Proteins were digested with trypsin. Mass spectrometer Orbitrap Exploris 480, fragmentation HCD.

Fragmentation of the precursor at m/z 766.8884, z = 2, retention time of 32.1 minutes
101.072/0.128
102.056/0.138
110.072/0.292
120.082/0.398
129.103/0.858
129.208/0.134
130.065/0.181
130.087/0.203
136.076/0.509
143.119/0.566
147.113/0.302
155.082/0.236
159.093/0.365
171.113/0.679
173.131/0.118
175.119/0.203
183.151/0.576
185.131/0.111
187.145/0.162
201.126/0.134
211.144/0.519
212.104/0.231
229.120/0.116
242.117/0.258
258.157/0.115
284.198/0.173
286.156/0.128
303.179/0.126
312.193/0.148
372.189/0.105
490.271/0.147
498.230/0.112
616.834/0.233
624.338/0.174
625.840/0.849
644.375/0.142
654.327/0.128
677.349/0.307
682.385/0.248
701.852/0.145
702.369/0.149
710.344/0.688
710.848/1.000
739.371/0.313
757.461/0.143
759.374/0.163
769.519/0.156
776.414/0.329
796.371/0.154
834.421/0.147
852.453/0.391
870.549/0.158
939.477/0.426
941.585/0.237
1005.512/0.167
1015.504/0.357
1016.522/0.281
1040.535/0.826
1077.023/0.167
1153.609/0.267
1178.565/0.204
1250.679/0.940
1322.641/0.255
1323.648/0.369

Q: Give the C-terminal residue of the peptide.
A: Lysine, i.e. K.

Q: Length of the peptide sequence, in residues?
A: 13 residues in total.

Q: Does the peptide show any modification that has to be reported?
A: The answer is no.

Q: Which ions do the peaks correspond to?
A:
101.072  Q immonium
120.082  F immonium
129.103  y1-H2O
130.087  y1-NH3
136.076  Y immonium
147.113  y1
183.151  a2
211.144  b2
242.117  int PGS
624.338  y5
710.344  y12^2+
710.848  y12^2+ isotope
739.371  y6
834.421  y7-H2O
852.453  y7
1015.504  y8
1178.565  y9
1322.641  y11
1323.648  y11 isotope

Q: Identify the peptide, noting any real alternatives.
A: IPGSYYLDFQTTK [99%]

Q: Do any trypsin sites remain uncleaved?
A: Zero missed sites.

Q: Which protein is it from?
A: Carbon monoxide dehydrogenase (SAMN02745218_02768, A0A1M5DAS5, Desulfofundulus australicus), residues 380 to 392; the same sequence is also encoded elsewhere (other genes: 1).

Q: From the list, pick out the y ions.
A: y1, y5, y6, y7, y8, y9, y11 and y12.